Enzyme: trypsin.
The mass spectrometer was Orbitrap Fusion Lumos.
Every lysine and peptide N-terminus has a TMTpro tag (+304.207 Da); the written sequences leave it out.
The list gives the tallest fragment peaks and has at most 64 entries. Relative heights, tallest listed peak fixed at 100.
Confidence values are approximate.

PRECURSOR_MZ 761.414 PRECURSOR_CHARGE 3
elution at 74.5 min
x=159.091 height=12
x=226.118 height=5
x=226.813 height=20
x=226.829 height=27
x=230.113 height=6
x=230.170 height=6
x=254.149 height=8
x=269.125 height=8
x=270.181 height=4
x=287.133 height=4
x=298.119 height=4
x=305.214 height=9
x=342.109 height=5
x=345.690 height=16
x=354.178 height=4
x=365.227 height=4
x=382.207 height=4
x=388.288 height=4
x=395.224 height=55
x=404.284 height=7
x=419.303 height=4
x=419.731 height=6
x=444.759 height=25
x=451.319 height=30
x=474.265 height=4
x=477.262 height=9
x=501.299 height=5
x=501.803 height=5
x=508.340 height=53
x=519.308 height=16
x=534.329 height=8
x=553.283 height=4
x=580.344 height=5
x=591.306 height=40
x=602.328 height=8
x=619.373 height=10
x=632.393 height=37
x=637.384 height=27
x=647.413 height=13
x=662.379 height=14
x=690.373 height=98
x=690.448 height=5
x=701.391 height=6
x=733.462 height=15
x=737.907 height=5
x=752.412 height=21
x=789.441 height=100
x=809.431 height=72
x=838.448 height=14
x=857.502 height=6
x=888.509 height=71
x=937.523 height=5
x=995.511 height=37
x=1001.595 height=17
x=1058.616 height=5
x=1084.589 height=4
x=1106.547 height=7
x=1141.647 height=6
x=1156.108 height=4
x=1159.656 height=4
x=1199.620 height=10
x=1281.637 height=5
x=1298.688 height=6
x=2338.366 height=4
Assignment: GN[Deamidated]NVVVLGTQWGDEGK, probability 0.95
Modifications: deamidation on N2
Share of listed intensity explained: 64%
Bond coverage: 14 of 15
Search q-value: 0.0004
Precursor neutral mass: 2281.220 Da
Order not fixed by the main ion series: G1-N2
Fragment annotation:
b5: 789.441
b4: 690.373
y5: 809.431
b6: 888.509
y2: 508.340
b3: 591.306
y6: 995.511
y1: 451.319
y3: 637.384
y4: 752.412
b7: 1001.595
a4: 662.379
Imm-W: 159.091
y3-H2O: 619.373
b2: 477.262
tag ion: 305.214
int. GTQ-H2O: 269.125
y7-NH3: 1106.547
b9-H2O: 1141.647
int. TQ: 230.113
y9: 1281.637
b8: 1058.616
y7-H2O(2+): 553.283
int. GTQ: 287.133
b9: 1159.656
int. VLG: 270.181